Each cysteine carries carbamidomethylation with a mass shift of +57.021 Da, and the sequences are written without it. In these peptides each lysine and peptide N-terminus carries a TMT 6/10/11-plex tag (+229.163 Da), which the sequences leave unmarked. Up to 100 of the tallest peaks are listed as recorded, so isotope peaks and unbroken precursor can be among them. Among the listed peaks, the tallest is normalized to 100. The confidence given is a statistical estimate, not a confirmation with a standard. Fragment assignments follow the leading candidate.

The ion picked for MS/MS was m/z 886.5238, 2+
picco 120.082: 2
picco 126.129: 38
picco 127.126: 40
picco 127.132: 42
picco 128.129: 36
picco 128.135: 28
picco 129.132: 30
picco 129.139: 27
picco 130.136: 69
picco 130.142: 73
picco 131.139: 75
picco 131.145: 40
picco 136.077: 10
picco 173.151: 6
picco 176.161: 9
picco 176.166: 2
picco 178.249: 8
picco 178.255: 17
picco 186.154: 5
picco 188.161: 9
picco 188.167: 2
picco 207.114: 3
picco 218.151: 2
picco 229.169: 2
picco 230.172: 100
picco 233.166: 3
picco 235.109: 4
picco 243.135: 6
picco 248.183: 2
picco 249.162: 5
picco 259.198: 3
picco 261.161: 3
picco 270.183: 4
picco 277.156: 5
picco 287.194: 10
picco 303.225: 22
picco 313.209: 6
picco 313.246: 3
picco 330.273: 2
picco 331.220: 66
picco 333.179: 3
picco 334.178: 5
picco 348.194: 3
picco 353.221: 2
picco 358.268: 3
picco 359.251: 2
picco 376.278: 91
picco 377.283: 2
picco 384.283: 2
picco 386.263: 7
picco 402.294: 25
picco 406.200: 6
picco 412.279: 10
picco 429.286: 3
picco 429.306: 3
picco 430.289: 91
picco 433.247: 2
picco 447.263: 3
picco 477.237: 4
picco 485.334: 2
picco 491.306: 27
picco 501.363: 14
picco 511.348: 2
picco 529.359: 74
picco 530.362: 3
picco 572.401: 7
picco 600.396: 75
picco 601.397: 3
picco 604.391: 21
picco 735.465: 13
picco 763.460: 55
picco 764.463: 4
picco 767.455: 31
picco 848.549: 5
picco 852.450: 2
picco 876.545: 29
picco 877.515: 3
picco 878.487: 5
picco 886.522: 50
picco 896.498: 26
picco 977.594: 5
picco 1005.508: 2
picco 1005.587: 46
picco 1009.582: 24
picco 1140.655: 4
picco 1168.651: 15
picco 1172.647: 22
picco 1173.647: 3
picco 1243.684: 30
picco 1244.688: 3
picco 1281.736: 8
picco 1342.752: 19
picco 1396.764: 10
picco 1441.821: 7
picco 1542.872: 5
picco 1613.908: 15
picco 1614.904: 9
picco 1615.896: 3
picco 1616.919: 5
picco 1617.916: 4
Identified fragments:
* 376.278 = y1 +K
* 491.306 = y2 +D
* 604.391 = y3 +L
* 767.455 = y4 +Y
* 896.498 = y5 +E
* 1009.582 = y6 +L
* 1172.647 = y7 +Y
* 1243.684 = y8 +A
* 1342.752 = y9 +V
* 1441.821 = y10 +V
* 331.220 = b1 +T
* 430.289 = b2 +V
* 529.359 = b3 +V
* 600.396 = b4 +A
* 763.460 = b5 +Y
* 876.545 = b6 +L
* 1005.587 = b7 +E
* 1168.651 = b8 +Y
* 1281.736 = b9 +L
* 1396.764 = b10 +D
* 358.268 = y1-H2O
* 359.251 = y1-NH3
* 878.487 = y5-H2O
* 412.279 = b2-H2O
* 511.348 = b3-H2O
* 303.225 = a1
* 402.294 = a2
* 501.363 = a3
* 572.401 = a4
* 735.465 = a5
* 848.549 = a6
* 977.594 = a7
* 1140.655 = a8
* 877.515 = precursor-H2O++
* 886.522 = precursor++
* 207.114 = int(AY-CO)
* 235.109 = int(AY)
* 243.135 = int(LE)
* 249.162 = int(YL-CO)
* 270.183 = int(VVA)
* 277.156 = int(YL)
* 334.178 = int(VAY)
* 348.194 = int(AYL)
* 406.200 = int(YLE)
* 433.247 = int(VVAY)
* 447.263 = int(VAYL)
* 477.237 = int(AYLE)
* 136.077 = Y immonium
* 230.172 = tag ion
* 126.129 = reporter
* 127.126 = reporter
* 127.132 = reporter
* 128.129 = reporter
* 128.135 = reporter
* 129.132 = reporter
* 129.139 = reporter
* 130.136 = reporter
* 130.142 = reporter
* 131.139 = reporter
* 131.145 = reporter
* 377.283 = y1 isotope
* 530.362 = b3 isotope
* 601.397 = b4 isotope
* 764.463 = b5 isotope
* 1173.647 = y7 isotope
* 1244.688 = y8 isotope
Likeliest peptide: TVVAYLEYLDK
Est. probability: 0.99
Mods: only the fixed ones
Chemical formula: C78[13C]8H136N14[15N]2O23
Theoretical neutral mass: 1771.0173 Da
Precursor error: +8.9 ppm
Matched intensity: 91%
Cleavages seen: 10 of 10
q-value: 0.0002
Protein: Selenocysteine-specific elongation factor (Dhaf_4266, B8FUK1)
Location: 607-617
Species: Desulfitobacterium hafniense
Measured neutral mass: 1771.033 Da
Order not fixed by the main ion series: none

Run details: Species: Desulfitobacterium hafniense DCB-2. The sample: strain: DCB-2; material: cells; extract: OFF-Gel peptide fraction; fraction: 02. The enzyme used for digestion was trypsin. Run on Orbitrap Fusion Lumos, fragmented with HCD.